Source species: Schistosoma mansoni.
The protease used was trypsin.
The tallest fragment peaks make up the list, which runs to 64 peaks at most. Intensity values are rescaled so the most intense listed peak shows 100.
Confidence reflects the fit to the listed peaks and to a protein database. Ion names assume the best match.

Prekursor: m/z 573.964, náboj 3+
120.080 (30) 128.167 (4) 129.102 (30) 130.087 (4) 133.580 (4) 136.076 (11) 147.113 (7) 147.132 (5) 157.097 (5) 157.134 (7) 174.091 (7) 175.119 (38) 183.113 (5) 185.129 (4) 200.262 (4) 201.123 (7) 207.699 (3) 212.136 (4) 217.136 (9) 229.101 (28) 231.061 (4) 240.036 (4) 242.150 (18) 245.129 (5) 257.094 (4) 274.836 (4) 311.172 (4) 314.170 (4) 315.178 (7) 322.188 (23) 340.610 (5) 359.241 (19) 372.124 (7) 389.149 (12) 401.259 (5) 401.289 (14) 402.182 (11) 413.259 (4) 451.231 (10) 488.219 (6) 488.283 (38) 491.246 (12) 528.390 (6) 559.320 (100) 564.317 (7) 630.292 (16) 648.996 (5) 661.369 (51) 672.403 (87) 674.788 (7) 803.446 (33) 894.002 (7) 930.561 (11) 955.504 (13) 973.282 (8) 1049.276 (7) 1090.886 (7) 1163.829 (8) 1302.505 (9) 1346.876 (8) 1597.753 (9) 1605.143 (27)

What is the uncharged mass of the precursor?
The m/z less the proton mass (1.00728), all multiplied by 3, is 1718.870 Da.

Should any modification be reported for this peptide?
Affirmative: carbamidomethylation on C3.

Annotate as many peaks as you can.
175.12 → y1 +R
359.24 → y3 +AI
488.28 → y4 +E
559.32 → y5 +A
672.40 → y6 +L
803.45 → y7 +M
242.15 → b2 +IQ
402.18 → b3 +C[+57.0215]
630.29 → b5 +ID
157.13 → int(LA-CO)
185.13 → int(LA)
314.17 → int(LAE)
389.15 → int(C[+57.0215]ID)
488.22 → int(C[+57.0215]IDV)

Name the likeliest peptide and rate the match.
IQC[+57.0215]IDVSTMLAEAIR
Reliability: very strong
Other candidates: none close

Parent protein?
ribose-phosphate diphosphokinase (G4VE33), residues 287 to 301.

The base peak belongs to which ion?
Peak at m/z 559.320, assigned y5: the last 5 residues (AEAIR), charge 1+.

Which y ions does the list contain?
y1, y3, y4, y5, y6 and y7.